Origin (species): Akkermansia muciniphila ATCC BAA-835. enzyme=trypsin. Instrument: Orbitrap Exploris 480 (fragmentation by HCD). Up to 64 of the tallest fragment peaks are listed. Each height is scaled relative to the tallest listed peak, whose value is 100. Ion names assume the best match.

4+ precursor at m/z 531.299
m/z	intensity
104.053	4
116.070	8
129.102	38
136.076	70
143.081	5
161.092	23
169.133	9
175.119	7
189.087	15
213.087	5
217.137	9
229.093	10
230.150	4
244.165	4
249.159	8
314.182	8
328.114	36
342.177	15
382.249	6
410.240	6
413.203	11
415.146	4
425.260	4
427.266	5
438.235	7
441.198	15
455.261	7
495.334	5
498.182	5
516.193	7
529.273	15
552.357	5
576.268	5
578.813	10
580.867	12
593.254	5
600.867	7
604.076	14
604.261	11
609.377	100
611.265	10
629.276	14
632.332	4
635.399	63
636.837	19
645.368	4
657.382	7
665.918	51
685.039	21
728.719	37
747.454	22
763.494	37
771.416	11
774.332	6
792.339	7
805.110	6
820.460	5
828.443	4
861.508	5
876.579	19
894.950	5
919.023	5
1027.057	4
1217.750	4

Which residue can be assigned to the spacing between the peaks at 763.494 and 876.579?
Observed difference: 113.085. Matching residue: leucine or isoleucine (L/I). Residue mass: 113.084.

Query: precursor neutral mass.
Subtract 1.00728 from the m/z and multiply the result by 4: 2121.167 Da.

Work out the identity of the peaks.
| m/z | ion |
|---|---|
| 175.119 | y1+ +R |
| 425.260 | y3+ +HL |
| 635.399 | y5+ +PL |
| 763.494 | y6+ +K |
| 382.249 | y6++ |
| 876.579 | y7+ +I |
| 495.334 | y8++ +L |
| 552.357 | y9++ +N |
| 580.867 | y10++ +G |
| 1217.750 | y11+ +G |
| 609.377 | y11++ |
| 665.918 | y12++ +L |
| 747.454 | y13++ +Y |
| 861.508 | y15++ +DI |
| 919.023 | y16++ +D |
| 645.368 | y17+++ +P |
| 189.087 | b2+ +TS |
| 516.193 | b5+ +PDD |
| 629.276 | b6+ +I |
| 792.339 | b7+ +Y |
| 600.867 | y11-NH3++ |
| 498.182 | b5-H2O+ |
| 611.265 | b6-H2O+ |
| 774.332 | b7-H2O+ |
| 161.092 | a2+ |
| 213.087 | internal PD |
| 229.093 | internal GGN |
| 328.114 | internal PDD |
| 342.177 | internal LGGN |
| 415.146 | internal SPDD |
| 441.198 | internal PDDI |
| 604.261 | internal PDDIY |
| 136.076 | imm. Y |

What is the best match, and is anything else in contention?
TSPDDIYLGGNLIKPLHLR, 0.99

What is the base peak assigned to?
Peak m/z 609.377 -> y11++: the last 11 residues (GGNLIKPLHLR), charge 2+.

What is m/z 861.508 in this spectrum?
What appears at m/z 861.508 is y15++, namely the last 15 residues (DIYLGGNLIKPLHLR), charge 2+.

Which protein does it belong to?
Transcription termination factor Rho (rho, B2UR37), residues 133 to 151.

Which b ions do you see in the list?
b2, b5, b6 and b7.